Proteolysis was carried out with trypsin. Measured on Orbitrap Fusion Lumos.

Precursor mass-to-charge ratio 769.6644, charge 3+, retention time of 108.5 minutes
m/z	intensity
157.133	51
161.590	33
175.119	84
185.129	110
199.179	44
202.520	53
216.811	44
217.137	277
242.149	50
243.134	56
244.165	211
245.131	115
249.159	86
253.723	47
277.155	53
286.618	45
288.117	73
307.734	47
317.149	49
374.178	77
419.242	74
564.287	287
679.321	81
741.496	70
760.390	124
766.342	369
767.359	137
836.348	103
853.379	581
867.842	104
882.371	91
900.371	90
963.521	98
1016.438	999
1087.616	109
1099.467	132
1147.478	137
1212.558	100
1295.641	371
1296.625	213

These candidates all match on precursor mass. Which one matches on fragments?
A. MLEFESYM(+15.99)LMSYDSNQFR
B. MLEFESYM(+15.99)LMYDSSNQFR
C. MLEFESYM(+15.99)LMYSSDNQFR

C, that is, MLEFESYM(+15.99)LMYSSDNQFR.

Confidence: 0.95
Explained peaks:
  175.119 y1
  564.287 y4
  679.321 y5
  766.342 y6
  853.379 y7
  1016.438 y8
  1147.478 y9
  245.131 b2
  374.178 b3
  900.371 b7
  836.348 y7-NH3
  882.371 b7-H2O
  217.137 a2
  243.134 LE internal